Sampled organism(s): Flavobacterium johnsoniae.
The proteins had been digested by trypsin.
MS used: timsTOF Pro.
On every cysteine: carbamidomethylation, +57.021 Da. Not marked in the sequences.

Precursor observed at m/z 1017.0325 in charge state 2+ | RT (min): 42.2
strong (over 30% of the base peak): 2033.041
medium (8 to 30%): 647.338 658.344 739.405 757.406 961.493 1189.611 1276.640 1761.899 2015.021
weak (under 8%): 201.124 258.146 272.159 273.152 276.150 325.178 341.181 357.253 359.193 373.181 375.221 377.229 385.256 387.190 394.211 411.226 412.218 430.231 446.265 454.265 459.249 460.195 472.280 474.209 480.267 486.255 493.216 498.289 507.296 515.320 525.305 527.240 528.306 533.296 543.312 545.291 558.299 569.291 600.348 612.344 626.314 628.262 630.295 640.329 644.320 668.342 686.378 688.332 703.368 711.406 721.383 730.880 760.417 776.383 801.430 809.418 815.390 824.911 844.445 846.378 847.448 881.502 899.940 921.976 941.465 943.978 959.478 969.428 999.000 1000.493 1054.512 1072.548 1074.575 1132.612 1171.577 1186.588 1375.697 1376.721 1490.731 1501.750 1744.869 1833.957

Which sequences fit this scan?
1) SLALSADVSDINSINSAVEK [almost certain, 99%]

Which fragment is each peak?
b(2) at 201.124 | y(2)-H2O at 258.146 | b(3) at 272.159 | y(2) at 276.150 | y(3) at 375.221 | int LSAD at 387.190 | y(4) at 446.265 | b(5)-H2O at 454.265 | b(5) at 472.280 | a(6) at 515.320 | b(6)-H2O at 525.305 | y(5) at 533.296 | b(6) at 543.312 | b(7)-H2O at 640.329 | y(6) at 647.338 | b(7) at 658.344 | b(8)-H2O at 739.405 | b(8) at 757.406 | y(7) at 760.417 | y(16) 2+ at 824.911 | b(9) at 844.445 | y(8) at 847.448 | b(10)-H2O at 941.465 | b(10) at 959.478 | y(9) at 961.493 | b(11) at 1072.548 | y(10) at 1074.575 | y(11)-H2O at 1171.577 | b(12) at 1186.588 | y(11) at 1189.611 | y(12) at 1276.640 | y(13) at 1375.697 | y(14) at 1490.731 | y(17)-NH3 at 1744.869 | y(17) at 1761.899 | p at 2033.041

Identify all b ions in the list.
b2, b3, b5, b6, b7, b8, b9, b10, b11 and b12.

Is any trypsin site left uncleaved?
No site was missed.

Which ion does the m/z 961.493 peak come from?
Ion: y(9). m/z: 961.493. Corresponds to the last 9 residues (NSINSAVEK), charge 1+.

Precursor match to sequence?
By calculation the m/z is 1017.0235, which means an error of +8.9 ppm.